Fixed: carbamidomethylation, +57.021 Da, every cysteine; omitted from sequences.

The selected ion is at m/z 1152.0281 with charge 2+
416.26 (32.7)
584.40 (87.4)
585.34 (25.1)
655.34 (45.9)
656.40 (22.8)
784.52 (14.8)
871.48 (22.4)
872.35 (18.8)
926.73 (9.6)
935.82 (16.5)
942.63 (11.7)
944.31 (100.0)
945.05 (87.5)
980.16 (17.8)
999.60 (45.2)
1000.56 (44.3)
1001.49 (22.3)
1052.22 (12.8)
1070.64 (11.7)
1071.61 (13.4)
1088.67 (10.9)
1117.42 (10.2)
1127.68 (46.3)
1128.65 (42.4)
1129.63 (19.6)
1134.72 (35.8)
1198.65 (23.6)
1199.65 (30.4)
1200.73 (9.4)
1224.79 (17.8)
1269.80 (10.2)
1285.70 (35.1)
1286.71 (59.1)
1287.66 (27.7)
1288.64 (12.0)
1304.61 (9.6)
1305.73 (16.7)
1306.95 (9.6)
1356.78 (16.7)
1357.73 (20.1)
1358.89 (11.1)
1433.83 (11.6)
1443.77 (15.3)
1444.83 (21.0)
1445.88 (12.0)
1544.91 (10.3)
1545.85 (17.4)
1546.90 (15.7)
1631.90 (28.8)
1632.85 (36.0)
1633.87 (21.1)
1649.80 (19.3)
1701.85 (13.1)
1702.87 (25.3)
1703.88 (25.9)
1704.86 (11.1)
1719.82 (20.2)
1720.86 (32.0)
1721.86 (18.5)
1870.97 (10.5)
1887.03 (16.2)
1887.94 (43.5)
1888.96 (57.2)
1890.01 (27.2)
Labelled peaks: 416.26 y4+, 584.40 y6+ +PA, 655.34 y7+ +A, 784.52 y8+ +E, 871.48 y9+ +S, 942.63 y10+ +A, 999.60 y11+ +G, 1070.64 y12+ +A, 1127.68 y13+ +G, 1198.65 y14+ +A, 1285.70 y15+ +S, 1356.78 y16+ +A, 1443.77 y17+ +S, 1544.91 y18+ +T, 1631.90 y19+ +S, 1702.87 y20+ +A, 1887.03 y22+ +PS, 944.31 y22++, 1304.61 b17+, 1719.82 b22+, 1887.94 b24+ +PA, 1286.71 b17-H2O+, 1701.85 b22-H2O+, 585.34 y6+ 13C, 656.40 y7+ 13C, 1287.66 b17-H2O+ 13C, 1632.85 y19+ 13C, 1703.88 y20+ 13C, 1888.96 b24+ 13C
Candidates, best first:
* GGSGSAPSASTSASAGAGASEAPAPSGR | high, 99%
Monoisotopic mass: 2302.0422 Da
Error: -0.2 ppm
Matched intensity: 56%
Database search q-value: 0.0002
Observed mass: 2302.042 Da

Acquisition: Species of origin: Chlamydomonas reinhardtii. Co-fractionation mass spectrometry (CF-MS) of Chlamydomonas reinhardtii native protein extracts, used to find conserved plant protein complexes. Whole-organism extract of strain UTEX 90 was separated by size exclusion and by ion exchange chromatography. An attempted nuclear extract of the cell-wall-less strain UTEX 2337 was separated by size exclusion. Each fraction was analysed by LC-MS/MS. The sample: run type: fraction series; strain: UTEX 2337 (cell wall-less); material: whole cells; extract: nuclear extract (CelLytic PN kit); method: size exclusion fractionation (BioSep-SEC-s4000), Orbitrap Fusion; fraction: 27. The protease used was trypsin. Fragment m/z values are accurate only to about 0.5.